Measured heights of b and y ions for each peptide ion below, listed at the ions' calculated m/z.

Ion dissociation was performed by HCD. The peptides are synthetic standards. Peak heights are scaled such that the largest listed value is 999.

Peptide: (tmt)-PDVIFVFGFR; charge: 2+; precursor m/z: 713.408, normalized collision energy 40
175.119 879 y1
322.187 70 y2
379.209 130 y3
442.250 999 b2
443.253 490 y7(2+)
526.277 120 y4
541.318 569 b3
654.402 689 b4
772.414 100 y6
801.471 440 b5
885.498 70 y7
900.539 160 b6
984.567 160 y8
1251.698 90 b9

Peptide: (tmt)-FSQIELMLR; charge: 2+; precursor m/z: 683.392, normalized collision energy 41
175.119 819 y1
288.203 100 y2
377.239 240 b1
419.243 90 y3
464.271 190 b2
532.328 380 y4
592.329 729 b3
661.370 90 y5
705.413 400 b4
774.454 90 y6
834.456 999 b5
902.513 70 y7
947.540 400 b6
989.545 290 y8
1078.580 100 b7

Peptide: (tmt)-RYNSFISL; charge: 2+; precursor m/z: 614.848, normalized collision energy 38
132.102 210 y1
219.134 470 y2
375.708 380 b4(2+)
386.271 80 b1
449.243 999 b5(2+)
505.785 480 b6(2+)
549.301 280 b7(2+)
663.378 50 b3
750.410 120 b4
897.478 470 b5
1010.562 110 b6
1097.594 30 b7

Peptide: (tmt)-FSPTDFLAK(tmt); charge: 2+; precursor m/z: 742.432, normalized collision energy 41
376.276 549 y1
377.239 749 b1
447.313 569 y2
464.271 639 b2
560.397 310 y3
662.371 70 b4
707.465 559 y4
777.398 999 b5
822.492 130 y5
923.540 90 y6
924.466 290 b6
1020.593 320 y7
1037.551 180 b7
1107.625 200 y8
1108.588 130 b8

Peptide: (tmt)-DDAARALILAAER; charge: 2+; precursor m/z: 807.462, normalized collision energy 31
175.119 370 y1
304.162 10 y2
345.197 80 b1
375.199 10 y3
446.236 20 y4
460.224 130 b2
528.306 10 b8(2+)
531.261 20 b3
559.320 30 y5
577.854 659 y11(2+)
584.848 20 b9(2+)
602.298 20 b4
620.367 40 b10(2+)
635.367 999 y12(2+)
655.885 40 b11(2+)
672.404 10 y6
720.406 130 b12(2+)
758.399 40 b5
785.488 40 y7
856.525 70 y8
1154.700 40 y11
1269.727 20 y12
1310.763 10 b11
1439.806 70 b12

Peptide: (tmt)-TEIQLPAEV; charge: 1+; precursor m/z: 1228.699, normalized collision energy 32
331.218 50 b1
415.219 70 y4
460.260 280 b2
528.303 20 y5
573.345 270 b3
701.403 999 b4
814.487 619 b5
911.540 20 b6
982.577 40 b7
1111.620 50 b8

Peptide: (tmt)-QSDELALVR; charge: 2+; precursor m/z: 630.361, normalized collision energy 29
175.119 989 y1
274.187 70 y2
358.229 440 b1
387.271 60 y3
445.261 90 b2
458.309 70 y4
560.288 949 b3
571.393 440 y5
689.330 480 b4
700.435 999 y6
802.414 270 b5
815.462 90 y7
873.452 689 b6
902.494 440 y8
986.536 619 b7
1085.604 500 b8

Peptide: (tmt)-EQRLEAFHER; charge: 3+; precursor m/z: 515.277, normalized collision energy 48
175.119 999 y1
221.114 20 y3(2+)
304.162 140 y2
322.190 70 b3(2+)
359.213 220 b1
441.220 130 y3
443.253 260 b5(2+)
478.772 130 b6(2+)
487.271 130 b2
552.306 90 b7(2+)
588.289 100 y4
593.310 50 y9(2+)
620.835 30 b8(2+)
659.326 170 y5
788.369 120 y6
885.499 40 b5
901.453 70 y7

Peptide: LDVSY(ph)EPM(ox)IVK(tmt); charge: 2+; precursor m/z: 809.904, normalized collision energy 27
229.118 70 b2
328.187 110 b3
376.276 350 y1
415.219 60 b4
416.762 250 y5(2+)
475.344 310 y2
588.428 110 y3
646.314 80 y8(2+)
658.248 70 b5
695.848 100 y9(2+)
735.464 30 y4
753.362 30 y10(2+)
787.291 250 b6
832.516 999 y5
961.559 190 y6
1031.379 30 b8
1144.463 30 b9
1204.589 80 y7
1243.532 20 b10
1291.621 60 y8

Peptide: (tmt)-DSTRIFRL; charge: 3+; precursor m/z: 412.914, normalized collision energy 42
132.102 50 y1
288.203 60 y2
345.197 999 b1
401.735 60 b5(2+)
432.229 320 b2
435.271 639 y3
446.772 110 y7(2+)
475.269 70 b6(2+)
533.277 140 b3
548.355 210 y4

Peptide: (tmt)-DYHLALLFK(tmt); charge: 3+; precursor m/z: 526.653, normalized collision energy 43
323.163 999 b3(2+)
345.197 270 b1
376.276 350 y1
379.705 380 b4(2+)
415.224 270 b5(2+)
471.766 10 b6(2+)
508.260 539 b2
523.344 470 y2
636.428 200 y3
645.319 490 b3
749.512 70 y4
758.403 20 b4
820.549 60 y5
829.441 20 b5

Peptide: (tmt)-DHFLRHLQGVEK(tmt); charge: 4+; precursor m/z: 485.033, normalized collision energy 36
241.632 80 b2(2+)
253.163 10 y2(2+)
315.166 30 b3(2+)
345.197 260 b1
345.861 60 b6(3+)
371.708 10 b4(2+)
376.276 599 y1
383.556 30 b7(3+)
426.242 120 b8(3+)
445.249 130 b9(3+)
449.758 340 b5(2+)
482.256 260 b2
505.318 999 y2
518.288 659 b6(2+)
574.830 370 b7(2+)
598.359 50 y8(2+)
604.387 110 y3
629.324 50 b3
638.859 270 b8(2+)
654.901 90 y9(2+)
661.408 350 y4
667.370 500 b9(2+)
716.904 10 b10(2+)
728.435 70 y10(2+)
789.467 20 y5
898.510 70 b5
1035.569 20 b6

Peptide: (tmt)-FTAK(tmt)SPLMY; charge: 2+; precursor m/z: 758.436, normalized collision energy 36
182.081 30 y1
313.122 70 y2
377.239 250 b1
453.794 240 b4(2+)
478.286 180 b2
497.310 569 b5(2+)
523.258 60 y4
545.837 80 b6(2+)
549.323 170 b3
602.379 999 b7(2+)
610.291 20 y5
667.899 390 b8(2+)
906.581 80 b4
967.548 90 y6
993.613 80 b5
1038.586 80 y7
1139.633 140 y8
1203.750 20 b7

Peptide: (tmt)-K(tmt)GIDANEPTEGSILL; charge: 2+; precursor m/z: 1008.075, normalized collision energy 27
245.186 50 y2
587.428 40 b1
593.845 190 b7(2+)
642.372 60 b8(2+)
692.895 80 b9(2+)
757.417 350 b10(2+)
785.927 240 b11(2+)
829.443 999 b12(2+)
872.561 180 b4
885.986 839 b13(2+)
942.528 659 b14(2+)
943.598 30 b5
1057.641 40 b6
1143.589 20 y11
1186.683 200 b7
1384.784 20 b9
1513.826 20 b10
1657.880 10 b12